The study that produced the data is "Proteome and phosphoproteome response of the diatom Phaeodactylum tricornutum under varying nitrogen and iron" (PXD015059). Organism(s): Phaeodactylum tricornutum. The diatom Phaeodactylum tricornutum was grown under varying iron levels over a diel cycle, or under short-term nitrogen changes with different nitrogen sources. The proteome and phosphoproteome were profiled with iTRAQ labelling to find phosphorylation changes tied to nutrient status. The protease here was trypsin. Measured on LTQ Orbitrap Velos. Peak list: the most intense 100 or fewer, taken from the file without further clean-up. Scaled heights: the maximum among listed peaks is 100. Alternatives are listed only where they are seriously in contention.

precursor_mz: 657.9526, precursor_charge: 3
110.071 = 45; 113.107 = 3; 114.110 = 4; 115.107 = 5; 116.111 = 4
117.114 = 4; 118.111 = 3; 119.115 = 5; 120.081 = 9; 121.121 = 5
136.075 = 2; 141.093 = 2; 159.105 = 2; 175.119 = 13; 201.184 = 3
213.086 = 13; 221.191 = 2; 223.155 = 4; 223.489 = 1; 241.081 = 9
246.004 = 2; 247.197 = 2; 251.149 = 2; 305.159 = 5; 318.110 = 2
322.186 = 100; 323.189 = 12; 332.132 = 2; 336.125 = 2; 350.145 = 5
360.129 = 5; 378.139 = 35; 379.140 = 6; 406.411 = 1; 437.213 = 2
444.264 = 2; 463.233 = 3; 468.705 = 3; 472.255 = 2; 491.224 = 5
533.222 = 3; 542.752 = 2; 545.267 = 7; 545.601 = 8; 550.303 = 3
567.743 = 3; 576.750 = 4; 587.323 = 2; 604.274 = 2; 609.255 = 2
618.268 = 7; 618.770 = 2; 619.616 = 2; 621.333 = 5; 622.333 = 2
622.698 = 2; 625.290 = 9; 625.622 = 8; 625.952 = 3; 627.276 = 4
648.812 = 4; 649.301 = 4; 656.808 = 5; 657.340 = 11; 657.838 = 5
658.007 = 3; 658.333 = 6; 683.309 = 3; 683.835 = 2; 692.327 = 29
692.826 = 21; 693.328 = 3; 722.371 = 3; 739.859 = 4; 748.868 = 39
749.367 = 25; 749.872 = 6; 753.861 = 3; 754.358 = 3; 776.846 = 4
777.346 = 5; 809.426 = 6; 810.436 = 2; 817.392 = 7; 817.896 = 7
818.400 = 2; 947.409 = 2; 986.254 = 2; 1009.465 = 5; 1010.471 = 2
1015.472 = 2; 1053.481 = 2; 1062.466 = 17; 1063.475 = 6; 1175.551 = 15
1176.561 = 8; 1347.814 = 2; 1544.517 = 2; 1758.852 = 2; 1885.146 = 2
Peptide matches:
#1 (+42.01)-S(+79.97)EHLSSRDESTALDFR: 99%
Formula: C78H123N24O34P
Calculated monoisotopic mass: 1970.8371 Da
Precursor mass error: -0.6 ppm
Share of listed intensity explained: 70%
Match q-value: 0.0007
Protein: Uncharacterized protein (PTTT1_LOCUS53864, A0A8J9TGJ2)
Peaks accounted for: 322.19: y2+ | 110.07: imm(H) | 748.87: y13++ | 378.14: b3-H3PO4+ | 692.33: y12++ | 749.37: y13++ M+1 | 692.83: y12++ M+1 | 175.12: y1+ | 323.19: y2+ M+1 | 241.08: b2-H3PO4+ | 625.29: parent-H3PO4+++ | 625.62: parent-H3PO4+++ M+1 | 545.60: y14+++ M+1 | 545.27: y14+++ | 817.39: y14++ | 817.90: y14++ M+1 | 749.87: y13++ M+2 | 379.14: b3-H3PO4+ M+1 | 491.22: b4-H3PO4+ | 621.33: y5+ | 121.12: reporter | 119.12: reporter | 115.11: reporter | 777.35: b14-H3PO4++ M+1 | 305.16: y2-NH3+ | 223.16: HL-CO internal | 114.11: reporter | 739.86: y13-H2O++ | 117.11: reporter | 776.85: b14-H3PO4++ | 576.75: b10-H3PO4++ | 627.28: b11-H3PO4++ | 648.81: y11++ | 116.11: reporter | 625.95: parent-H3PO4+++ M+2 | 693.33: y12++ M+2 | 118.11: reporter | 113.11: reporter | 468.71: b8-H3PO4++ | 550.30: y4+ | 251.15: HL internal | 818.40: y14++ M+2 | 437.21: y3+ | 1053.48: y9+ | 622.33: y5+ M+1